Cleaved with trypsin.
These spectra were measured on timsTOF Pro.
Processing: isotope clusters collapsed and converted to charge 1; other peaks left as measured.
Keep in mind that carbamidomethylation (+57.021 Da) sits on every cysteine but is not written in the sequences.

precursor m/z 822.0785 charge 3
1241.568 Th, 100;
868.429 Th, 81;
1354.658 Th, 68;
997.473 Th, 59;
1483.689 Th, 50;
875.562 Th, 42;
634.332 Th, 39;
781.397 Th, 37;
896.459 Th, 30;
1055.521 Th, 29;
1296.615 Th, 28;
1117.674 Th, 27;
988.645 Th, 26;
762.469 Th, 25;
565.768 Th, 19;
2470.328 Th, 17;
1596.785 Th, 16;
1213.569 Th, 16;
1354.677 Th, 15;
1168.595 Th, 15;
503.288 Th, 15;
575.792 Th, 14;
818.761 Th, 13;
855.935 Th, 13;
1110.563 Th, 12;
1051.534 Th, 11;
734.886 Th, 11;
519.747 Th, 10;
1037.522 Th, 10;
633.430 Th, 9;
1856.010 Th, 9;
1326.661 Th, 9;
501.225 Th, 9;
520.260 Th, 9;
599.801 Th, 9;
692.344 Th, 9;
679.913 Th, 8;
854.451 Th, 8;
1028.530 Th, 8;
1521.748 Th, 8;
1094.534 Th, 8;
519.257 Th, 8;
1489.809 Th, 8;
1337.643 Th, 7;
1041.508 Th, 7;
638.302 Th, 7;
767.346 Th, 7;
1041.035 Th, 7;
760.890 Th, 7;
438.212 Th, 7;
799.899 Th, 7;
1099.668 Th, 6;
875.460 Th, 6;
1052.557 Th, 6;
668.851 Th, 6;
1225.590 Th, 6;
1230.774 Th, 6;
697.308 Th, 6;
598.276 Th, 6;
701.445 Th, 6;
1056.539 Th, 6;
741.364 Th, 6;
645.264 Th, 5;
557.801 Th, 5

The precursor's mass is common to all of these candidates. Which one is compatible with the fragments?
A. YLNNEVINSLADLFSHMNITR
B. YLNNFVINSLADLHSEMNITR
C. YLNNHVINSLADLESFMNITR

C, peptide YLNNHVINSLADLESFMNITR.

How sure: very high, 99%
Peak labels:
m/z 503.288: y4
m/z 634.332: y5
m/z 781.397: y6
m/z 868.429: y7
m/z 997.473: y8
m/z 1110.563: y9
m/z 1225.590: y10
m/z 1296.615: y11
m/z 1037.522: y18++
m/z 1094.534: y19++
m/z 741.364: b6
m/z 854.451: b7
m/z 1055.521: b9
m/z 1168.595: b10
m/z 1354.677: b12
m/z 1596.785: b14
m/z 1028.530: y18-H2O++
m/z 519.257: b9-H2O++
m/z 519.747: b9-NH3++
m/z 575.792: b10-H2O++
m/z 1337.643: b12-NH3